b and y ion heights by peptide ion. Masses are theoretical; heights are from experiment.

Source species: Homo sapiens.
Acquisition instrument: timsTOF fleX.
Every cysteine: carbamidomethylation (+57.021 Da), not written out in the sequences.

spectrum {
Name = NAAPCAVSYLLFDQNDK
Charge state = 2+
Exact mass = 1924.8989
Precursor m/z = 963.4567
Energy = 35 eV
(376.1827 49) <y3>
(585.2449 86) <b6>
(619.2682 83) <y5>
(684.3134 70) <b7>
(766.3366 90) <y6>
(879.4207 86) <y7>
(934.4088 35) <b9>
(992.5048 79) <y8>
(1047.4928 14) <b10>
(1242.6001 100) <y10>
(1341.6685 17) <y11>
}

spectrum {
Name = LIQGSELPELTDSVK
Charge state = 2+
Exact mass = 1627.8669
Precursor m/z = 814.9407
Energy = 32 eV
(246.1812 41) <y2>
(333.2133 67) <y3>
(355.2340 95) <b3>
(412.2554 53) <b4>
(448.2402 83) <y4>
(499.2875 59) <b5>
(549.2878 36) <y5>
(628.3301 97) <b6>
(662.3719 39) <y6>
(741.4141 100) <b7>
(791.4146 37) <y7>
(888.4673 68) <y8>
(1001.5513 74) <y9>
(1080.5935 40) <b10>
(1130.5940 57) <y10>
(1181.6412 7) <b11>
(1274.6475 24) <y12>
(1402.7061 16) <y13>
(1482.7687 9) <b14>
}

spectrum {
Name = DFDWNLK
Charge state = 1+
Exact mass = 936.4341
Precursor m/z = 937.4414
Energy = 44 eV
(263.1026 50) <b2>
(374.2398 61) <y3>
(560.3191 57) <y4>
(678.2518 100) <b5>
(791.3359 59) <b6>
(822.4145 40) <y6>
}

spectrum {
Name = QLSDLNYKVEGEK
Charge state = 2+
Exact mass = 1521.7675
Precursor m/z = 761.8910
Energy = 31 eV
(242.1499 99) <b2>
(333.1768 9) <y3>
(444.2089 100) <b4>
(462.2195 62) <y4>
(689.3828 47) <y6>
(852.4462 46) <y7>
(966.4891 8) <y8>
(1281.6321 10) <y11>
}